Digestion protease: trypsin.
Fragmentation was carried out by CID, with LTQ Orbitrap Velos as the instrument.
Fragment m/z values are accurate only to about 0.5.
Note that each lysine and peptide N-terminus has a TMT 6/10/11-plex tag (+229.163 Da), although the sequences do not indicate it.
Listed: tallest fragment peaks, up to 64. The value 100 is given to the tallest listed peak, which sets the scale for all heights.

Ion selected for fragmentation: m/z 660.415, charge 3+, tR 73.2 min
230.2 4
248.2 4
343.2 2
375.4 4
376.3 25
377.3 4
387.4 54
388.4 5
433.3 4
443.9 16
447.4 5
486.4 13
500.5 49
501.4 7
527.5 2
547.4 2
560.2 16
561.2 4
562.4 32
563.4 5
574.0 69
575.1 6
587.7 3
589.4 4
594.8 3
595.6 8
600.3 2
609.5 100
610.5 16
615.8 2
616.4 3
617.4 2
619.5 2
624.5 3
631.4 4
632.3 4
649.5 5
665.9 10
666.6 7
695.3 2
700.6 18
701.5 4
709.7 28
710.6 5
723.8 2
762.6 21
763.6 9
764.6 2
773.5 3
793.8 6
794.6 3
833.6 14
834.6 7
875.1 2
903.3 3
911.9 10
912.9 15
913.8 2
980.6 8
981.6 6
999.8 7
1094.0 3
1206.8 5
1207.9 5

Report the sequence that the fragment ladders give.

The precursor, m/z 660.415 with charge state 3+, has neutral mass 1978.223 Da.

y ladder as read from the C-terminus, with water plus a proton (19.018) as the base:
y1 376.3: +357.3 = K(+229.16)
y2 562.4: +186.1 = W
y3 649.5: +87.1 = S
y4 762.6: +113.1 = L/I
y5 833.6: +71.0 = A
y6 980.6: +147.0 = F
y8 1206.8: +226.2 = a gap (could be E + P, or L/I + L/I, in either order)
Intact peptide (MH+) less the final y ion: 772.4 = a gap (could be K(+229.16) + W, after taking off the terminal +229.16, in either order)

Series: b; read from: N-terminus; start: a proton (1.007):
b(n) 773.5: +772.5 = a gap (could be K(+229.16) + W, after taking off the terminal +229.16, in either order)
b(n) 999.8: +226.3 = a gap (could be E + P, or L/I + L/I, in either order)

What the steps support is [772.5][226.3]FALSWK; they leave the rest open. Mass does not tell L from I, so L stands for either.

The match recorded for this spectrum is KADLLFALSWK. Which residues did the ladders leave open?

- [+229.1629]-K[+229.1629]AD: calculated 772.485, observed 772.5
- LL: calculated 226.168, observed 226.3
The whole peptide comes to 1978.222 Da, against 1978.223 measured.

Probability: 99%
Assignments: y1 +K 376.3; y2 +W 562.4; y3 +S 649.5; y4 +L 762.6; y5 +A 833.6; y6 +F 980.6; y7(2+) +L 547.4; y8 +L 1206.8; b3 +KAD 773.5; b3(2+) 387.4; b4(2+) +L 443.9; b5 +L 999.8; b5(2+) 500.5; b6(2+) +F 574.0; b7(2+) +A 609.5; b8(2+) +L 665.9; b9(2+) +S 709.7; y3-H2O 631.4; b9-H2O(2+) 700.6; y1+i 377.3; y2+i 563.4; y4+i 763.6; y5+i 834.6; y6+i 981.6; y8+i 1207.9